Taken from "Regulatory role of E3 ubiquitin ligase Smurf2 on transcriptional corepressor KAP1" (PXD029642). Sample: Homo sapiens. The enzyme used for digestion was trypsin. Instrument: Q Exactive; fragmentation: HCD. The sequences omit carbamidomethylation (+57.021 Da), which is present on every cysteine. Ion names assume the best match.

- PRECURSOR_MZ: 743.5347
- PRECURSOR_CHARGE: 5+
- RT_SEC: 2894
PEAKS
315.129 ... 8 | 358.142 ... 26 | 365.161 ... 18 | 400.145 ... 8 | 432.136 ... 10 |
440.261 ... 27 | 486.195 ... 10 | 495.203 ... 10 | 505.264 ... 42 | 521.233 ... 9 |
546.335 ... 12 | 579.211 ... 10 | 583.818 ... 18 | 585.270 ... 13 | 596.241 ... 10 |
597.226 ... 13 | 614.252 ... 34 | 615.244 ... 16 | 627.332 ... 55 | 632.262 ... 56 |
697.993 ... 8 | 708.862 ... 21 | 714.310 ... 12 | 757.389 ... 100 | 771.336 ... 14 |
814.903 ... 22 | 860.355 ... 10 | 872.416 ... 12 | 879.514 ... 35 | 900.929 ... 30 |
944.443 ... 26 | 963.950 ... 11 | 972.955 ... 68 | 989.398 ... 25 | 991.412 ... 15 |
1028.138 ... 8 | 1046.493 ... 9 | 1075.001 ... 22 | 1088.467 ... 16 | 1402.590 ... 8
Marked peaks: 546.335 y5, 879.514 y8 +PHV, 440.261 y8^2, 583.818 y11^2 +SAE, 627.332 y12^2 +S, 708.862 y13^2 +Y, 757.389 y14^2 +P, 505.264 y14^3, 814.903 y15^2 +D, 872.416 y16^2 +D, 900.929 y17^2 +G, 944.443 y18^2 +S, 972.955 y19^2 +G, 1046.493 y20^2 +F, 697.993 y20^3, 1075.001 y21^2 +G, 1028.138 y29^3, 632.262 b7, 860.355 b9 +PM, 989.398 b10 +E, 1088.467 b11 +V, 1402.590 b14 +QEG, 963.950 y19-H2O^2, 400.145 b5-NH3, 486.195 b6-H2O, 614.252 b7-H2O, 315.129 internal QEG, 358.142 internal PME, 585.270 internal PMEVQ, 714.310 internal PMEVQE
Putative peptide: QGSGSSQPMEVQEGYGFGSGDDPYSSAEPHVSGVKR
Chance of being right: 99%
Bond coverage: 18 of 35 | From protein: Transcription intermediary factor 1-beta (TRIM28, Q13263) | Position in protein: 435-470 | Measured neutral mass: 3712.637 Da